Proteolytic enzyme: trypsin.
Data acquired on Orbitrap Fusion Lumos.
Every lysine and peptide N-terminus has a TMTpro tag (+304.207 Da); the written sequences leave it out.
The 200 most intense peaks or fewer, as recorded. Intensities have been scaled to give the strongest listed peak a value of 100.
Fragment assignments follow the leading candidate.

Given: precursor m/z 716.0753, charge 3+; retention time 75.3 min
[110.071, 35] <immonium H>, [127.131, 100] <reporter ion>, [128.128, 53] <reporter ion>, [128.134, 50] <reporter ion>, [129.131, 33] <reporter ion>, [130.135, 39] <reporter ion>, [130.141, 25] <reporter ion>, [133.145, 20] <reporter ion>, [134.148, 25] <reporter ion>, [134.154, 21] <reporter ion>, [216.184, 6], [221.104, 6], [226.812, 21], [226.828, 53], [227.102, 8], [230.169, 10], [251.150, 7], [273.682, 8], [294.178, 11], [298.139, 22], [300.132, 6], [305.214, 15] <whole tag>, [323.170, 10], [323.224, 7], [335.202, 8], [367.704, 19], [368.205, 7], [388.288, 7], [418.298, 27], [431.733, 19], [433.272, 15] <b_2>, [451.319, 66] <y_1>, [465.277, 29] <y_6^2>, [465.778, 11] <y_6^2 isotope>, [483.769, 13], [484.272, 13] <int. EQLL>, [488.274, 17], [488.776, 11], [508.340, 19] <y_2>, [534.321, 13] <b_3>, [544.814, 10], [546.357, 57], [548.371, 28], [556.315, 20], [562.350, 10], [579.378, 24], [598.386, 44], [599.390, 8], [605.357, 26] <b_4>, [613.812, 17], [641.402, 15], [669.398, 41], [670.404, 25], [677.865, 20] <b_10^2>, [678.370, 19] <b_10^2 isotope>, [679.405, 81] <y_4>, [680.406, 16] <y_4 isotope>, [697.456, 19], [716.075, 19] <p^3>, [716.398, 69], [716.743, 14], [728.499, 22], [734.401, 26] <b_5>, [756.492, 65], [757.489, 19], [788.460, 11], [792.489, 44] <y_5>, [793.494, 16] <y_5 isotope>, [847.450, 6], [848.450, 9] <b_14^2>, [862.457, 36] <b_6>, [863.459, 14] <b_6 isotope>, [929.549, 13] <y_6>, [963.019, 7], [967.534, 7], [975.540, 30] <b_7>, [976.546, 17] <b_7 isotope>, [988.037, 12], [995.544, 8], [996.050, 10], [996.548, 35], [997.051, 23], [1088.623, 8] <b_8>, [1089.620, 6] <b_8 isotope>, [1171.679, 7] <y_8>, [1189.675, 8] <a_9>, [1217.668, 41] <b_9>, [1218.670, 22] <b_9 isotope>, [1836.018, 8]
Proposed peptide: GATAEQLLEHLGNGK
Match probability: 99%
Mods: only the fixed ones
Molecular formula: C81[13C]14H158N22[15N]4O29
Precursor neutral mass: 2145.204 Da